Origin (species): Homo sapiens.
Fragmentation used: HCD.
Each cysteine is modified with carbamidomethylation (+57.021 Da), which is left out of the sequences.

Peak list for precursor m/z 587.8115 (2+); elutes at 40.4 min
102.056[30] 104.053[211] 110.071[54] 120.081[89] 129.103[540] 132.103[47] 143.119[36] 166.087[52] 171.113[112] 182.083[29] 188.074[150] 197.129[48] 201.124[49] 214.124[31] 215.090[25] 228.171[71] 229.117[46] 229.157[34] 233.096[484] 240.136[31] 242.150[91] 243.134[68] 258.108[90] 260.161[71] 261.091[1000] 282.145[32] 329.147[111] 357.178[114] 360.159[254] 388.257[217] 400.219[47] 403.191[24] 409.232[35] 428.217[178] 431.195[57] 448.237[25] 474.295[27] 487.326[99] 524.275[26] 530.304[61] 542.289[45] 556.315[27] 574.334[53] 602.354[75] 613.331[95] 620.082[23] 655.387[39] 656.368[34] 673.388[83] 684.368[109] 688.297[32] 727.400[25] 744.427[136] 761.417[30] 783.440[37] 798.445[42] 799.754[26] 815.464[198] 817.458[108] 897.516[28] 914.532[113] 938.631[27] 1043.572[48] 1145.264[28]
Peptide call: MEVAAADVKQL
Match probability: 0.99
Elemental formula: C50H87N13O17S; Monoisotopic mass: 1173.6064 Da; Precursor error: +1.8 ppm; Explained intensity: 66%; Cleavages seen: 10 of 10; Species: Homo sapiens; Neutral mass: 1173.608 Da; Order not fixed by the main ion series: none
Marked peaks:
- 261.091: b2
- 233.096: a2
- 360.159: b3
- 388.257: y3
- 104.053: immonium M
- 815.464: y8
- 744.427: y7
- 357.178: AADV internal
- 914.532: y9
- 171.113: VA internal
- 329.147: AAAD internal
- 487.326: y4
- 242.150: y2-H2O
- 258.108: AAD internal
- 673.388: y6
- 602.354: y5
- 228.171: VK internal
- 260.161: y2
- 243.134: y2-NH3
- 431.195: b4
- 201.124: EV-CO internal
- 1043.572: y10
- 132.103: y1
- 229.117: EV internal
- 798.445: y8-NH3
- 655.387: y6-H2O
- 143.119: VA-CO internal
- 656.368: y6-NH3
- 688.297: b7
- 102.056: immonium E
- 897.516: y9-NH3
- 727.400: y7-NH3